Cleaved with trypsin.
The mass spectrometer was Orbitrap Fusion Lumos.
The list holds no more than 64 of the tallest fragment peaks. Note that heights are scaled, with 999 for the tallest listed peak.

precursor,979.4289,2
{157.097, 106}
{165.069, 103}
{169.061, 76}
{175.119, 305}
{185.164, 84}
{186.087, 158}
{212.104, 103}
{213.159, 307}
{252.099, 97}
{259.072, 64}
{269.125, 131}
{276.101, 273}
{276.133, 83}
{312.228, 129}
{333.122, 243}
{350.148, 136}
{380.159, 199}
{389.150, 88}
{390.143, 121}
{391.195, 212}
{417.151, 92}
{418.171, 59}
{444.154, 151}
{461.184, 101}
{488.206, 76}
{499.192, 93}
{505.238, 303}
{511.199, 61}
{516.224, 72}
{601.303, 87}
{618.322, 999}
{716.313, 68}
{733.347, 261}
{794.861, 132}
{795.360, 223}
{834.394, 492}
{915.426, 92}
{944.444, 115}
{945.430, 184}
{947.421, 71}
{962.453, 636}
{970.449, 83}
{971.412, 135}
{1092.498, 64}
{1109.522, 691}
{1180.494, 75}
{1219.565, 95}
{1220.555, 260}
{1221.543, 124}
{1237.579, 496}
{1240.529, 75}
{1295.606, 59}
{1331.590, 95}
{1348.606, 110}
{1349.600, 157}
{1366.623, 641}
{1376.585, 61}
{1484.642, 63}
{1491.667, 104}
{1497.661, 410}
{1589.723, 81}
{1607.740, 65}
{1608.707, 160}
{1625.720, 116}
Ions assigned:
b2-NH3 169.061
y1 175.119
b2 186.087
b3-CH4SO 269.125
M(+15.99)Q internal 276.101
QF internal 276.133
b3 333.122
QME internal 389.150
NM(+15.99)Q internal 390.143
y3 391.195
b4-NH3 444.154
b4 461.184
y4-NH3 488.206
y4 505.238
y5 618.322
y6 733.347
y7 834.394
y8-H2O 944.444
y8-NH3 945.430
precursor-CH4SO++ 947.421
y8 962.453
y9-NH3 1092.498
y9 1109.522
y10-H2O 1219.565
y10-NH3 1220.555
y10 1237.579
y11-H2O 1348.606
y11-NH3 1349.600
y11 1366.623
y12 1497.661
y13-NH3 1608.707
y13 1625.720
Peptide: ANM(+15.99)QMEQFQTDLNSER
Chance of being right: 99%
Theoretical neutral mass: 1956.8306 Da
Intensity explained: 71%
Cleavages seen: 13 of 15
Measured neutral mass: 1956.843 Da
Residues the ladder does not order: A1-N2, S14-E15